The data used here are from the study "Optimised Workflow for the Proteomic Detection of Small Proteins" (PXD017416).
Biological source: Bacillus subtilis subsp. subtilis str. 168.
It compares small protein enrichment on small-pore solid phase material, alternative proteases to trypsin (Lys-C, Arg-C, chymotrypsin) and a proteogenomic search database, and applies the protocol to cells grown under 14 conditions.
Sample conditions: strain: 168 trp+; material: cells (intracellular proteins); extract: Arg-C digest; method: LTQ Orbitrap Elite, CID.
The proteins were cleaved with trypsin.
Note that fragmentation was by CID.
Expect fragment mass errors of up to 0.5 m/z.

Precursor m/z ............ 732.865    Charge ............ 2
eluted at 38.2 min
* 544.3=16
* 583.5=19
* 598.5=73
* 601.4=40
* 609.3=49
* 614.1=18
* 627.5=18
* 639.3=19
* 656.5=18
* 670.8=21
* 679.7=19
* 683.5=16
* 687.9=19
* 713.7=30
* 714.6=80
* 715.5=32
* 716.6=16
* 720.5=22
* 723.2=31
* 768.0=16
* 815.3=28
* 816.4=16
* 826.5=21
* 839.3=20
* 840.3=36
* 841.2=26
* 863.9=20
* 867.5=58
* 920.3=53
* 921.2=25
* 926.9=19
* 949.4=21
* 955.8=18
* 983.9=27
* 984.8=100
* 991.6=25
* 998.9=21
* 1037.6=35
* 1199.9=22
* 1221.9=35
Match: SKVIGIDLGTTNSC(cam)
Match confidence: uncertain
Measured neutral mass: 1463.715 Da
Peak labels: 639.3 y6+, 867.5 y8+ +DL, 1037.6 y10+ +GI, 598.5 b6+, 713.7 b7+ +D, 826.5 b8+ +L, 984.8 b10+ +GT, 1199.9 b12+ +TN